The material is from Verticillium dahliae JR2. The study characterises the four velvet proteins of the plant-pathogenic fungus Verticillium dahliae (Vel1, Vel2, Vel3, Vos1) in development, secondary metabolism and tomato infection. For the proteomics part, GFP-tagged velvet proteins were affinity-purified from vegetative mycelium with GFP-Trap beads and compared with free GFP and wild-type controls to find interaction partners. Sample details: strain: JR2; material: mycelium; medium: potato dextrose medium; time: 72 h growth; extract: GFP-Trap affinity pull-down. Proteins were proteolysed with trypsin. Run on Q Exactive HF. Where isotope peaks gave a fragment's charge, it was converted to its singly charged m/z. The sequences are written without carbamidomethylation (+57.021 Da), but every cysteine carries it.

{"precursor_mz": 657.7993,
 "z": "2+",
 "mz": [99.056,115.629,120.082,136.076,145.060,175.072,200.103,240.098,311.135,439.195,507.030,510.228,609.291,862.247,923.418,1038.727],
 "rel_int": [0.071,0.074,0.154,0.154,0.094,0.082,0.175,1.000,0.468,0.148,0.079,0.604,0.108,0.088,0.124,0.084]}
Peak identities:
m/z 240.098: b3 +AN(-17.03)A
m/z 311.135: b4 +A
m/z 439.195: b5 +Q
m/z 510.228: b6 +A
m/z 609.291: b7 +V
m/z 923.418: b10 +ENA
m/z 175.072: y2-H2O
m/z 145.060: internal-GS
m/z 200.103: internal-AQ
ID: AN(-17.03)AAQAVENAAAGSS [toss-up, 40%]
Precursor neutral mass: 1313.584 Da